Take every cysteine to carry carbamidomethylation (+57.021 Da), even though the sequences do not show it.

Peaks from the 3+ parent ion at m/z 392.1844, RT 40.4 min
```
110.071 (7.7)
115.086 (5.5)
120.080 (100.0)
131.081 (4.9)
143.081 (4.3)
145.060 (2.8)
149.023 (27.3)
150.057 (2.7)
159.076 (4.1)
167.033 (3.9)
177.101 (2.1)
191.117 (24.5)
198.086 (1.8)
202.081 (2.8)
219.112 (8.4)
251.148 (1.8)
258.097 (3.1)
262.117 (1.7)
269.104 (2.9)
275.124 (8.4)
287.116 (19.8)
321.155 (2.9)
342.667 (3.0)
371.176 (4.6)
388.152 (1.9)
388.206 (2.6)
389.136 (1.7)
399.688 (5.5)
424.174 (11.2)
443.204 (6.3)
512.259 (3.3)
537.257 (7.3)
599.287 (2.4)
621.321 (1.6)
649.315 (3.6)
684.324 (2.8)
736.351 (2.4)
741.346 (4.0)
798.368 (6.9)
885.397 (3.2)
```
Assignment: FAASGGFLHHM 99%
Modified residues: none | Chemical formula: C54H75N15O13S | Calculated monoisotopic mass: 1173.5389 Da | Explained intensity: 82% | Backbone bonds with an ion: 9 of 10 | Source protein: Polymerase delta-interacting protein 3 (POLDIP3, Q9BY77) | Organism: Homo sapiens | Observed mass: 1173.531 Da
Peak labels:
110.071: immonium H
115.086: int(AA-28)
120.080: immonium F
131.081: int(AS-28)
143.081: int(AA)
145.060: int(SG)
150.057: y1
159.076: int(AS)
191.117: a2
202.081: int(SGG)
219.112: b2
251.148: int(LH)
262.117: int(GGF)
269.104: y2-18
275.124: int(HH)
287.116: y2
342.667: y5^2+
371.176: y6^2+
388.206: int(LHH)
399.688: y7^2+
424.174: y3
443.204: y8^2+
537.257: y4
684.324: y5
741.346: y6
798.368: y7
885.397: y8

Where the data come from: Origin (species): Homo sapiens. How were the ions fragmented? By HCD.